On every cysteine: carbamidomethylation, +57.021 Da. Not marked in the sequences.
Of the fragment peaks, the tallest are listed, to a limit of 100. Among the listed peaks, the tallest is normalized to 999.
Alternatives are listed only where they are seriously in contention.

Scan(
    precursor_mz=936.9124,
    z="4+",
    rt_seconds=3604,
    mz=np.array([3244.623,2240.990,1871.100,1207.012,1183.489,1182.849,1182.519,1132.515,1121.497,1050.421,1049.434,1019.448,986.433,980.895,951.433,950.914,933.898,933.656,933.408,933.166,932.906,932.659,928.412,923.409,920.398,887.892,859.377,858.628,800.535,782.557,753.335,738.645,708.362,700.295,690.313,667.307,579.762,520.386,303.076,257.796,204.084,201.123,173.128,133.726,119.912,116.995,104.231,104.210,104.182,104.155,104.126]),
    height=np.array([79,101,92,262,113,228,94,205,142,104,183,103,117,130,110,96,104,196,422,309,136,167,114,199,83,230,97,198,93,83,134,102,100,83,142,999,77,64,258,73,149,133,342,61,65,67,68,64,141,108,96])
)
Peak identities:
y7	690.313
y10 +DED	1049.434
y12 2+ +KR	667.307
y14 2+ +GD	753.335
y16 2+ +PD	859.377
y17 2+ +G	887.892
y18 2+ +A	923.409
b2 +SL	201.123
a2	173.128
precursor-NH3 4+	932.659
precursor-NH3 4+ M+1	932.906
Best match: SLDGAEFSRPASVSENHDAGPDGDKRDEDGESGGQR, possible
Neutral mass: 3743.620 Da

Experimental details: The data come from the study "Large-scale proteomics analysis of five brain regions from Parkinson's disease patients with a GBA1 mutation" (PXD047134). The biological source of the sample is Homo sapiens. Experimental condition: material: brain tissue; clinical group: idiopathic Parkinson's disease. The digesting enzyme was trypsin. The peptide ions were fragmented by HCD; the mass spectrometer was Q Exactive HF.